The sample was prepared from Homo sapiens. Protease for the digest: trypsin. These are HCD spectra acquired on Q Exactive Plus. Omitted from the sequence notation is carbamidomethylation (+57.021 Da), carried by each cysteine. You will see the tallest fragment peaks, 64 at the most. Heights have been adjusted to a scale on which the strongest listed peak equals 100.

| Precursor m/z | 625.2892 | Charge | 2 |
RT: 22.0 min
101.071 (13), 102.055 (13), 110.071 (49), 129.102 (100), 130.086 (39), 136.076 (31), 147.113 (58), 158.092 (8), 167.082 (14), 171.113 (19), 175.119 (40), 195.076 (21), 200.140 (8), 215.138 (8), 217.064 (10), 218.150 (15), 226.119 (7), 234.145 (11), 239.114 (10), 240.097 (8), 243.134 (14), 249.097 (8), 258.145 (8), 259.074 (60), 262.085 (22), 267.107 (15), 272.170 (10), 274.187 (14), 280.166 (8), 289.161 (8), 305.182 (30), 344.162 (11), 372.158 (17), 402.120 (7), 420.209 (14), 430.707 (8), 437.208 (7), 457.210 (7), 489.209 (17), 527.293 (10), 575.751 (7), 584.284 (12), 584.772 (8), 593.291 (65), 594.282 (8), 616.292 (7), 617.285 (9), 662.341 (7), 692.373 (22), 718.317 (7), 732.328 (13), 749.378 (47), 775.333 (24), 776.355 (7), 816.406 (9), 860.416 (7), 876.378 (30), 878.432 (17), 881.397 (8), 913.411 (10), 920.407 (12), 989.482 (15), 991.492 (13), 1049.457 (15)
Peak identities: {"immonium Q": 101.071, "immonium E": 102.055, "y1-18": 129.102, "y1-17": 130.086, "y1": 147.113, "b2-64": 195.076, "y2-18": 200.140, "y2": 218.150, "b2": 259.074, "y3": 305.182, "a3": 344.162, "b3": 372.158, "y4": 420.209, "y8-18^2+": 430.707, "precursor-64^2+": 593.291, "y6": 662.341, "y7": 749.378, "y8-18": 860.416, "b8-64": 881.397}
Peptide call: [Gln->pyro-Glu]-QM[Oxidation]LESNKDSAK, 0.99
Elemental formula: C50H84N14O21S
Mass error: -1.4 ppm
Matched intensity: 47%
From protein: AP-3 complex subunit beta-1 (AP3B1, O00203)
Protein positions: 49-59
Observed mass: 1248.564 Da
Order taken from the database: Q1-M2, N6-K7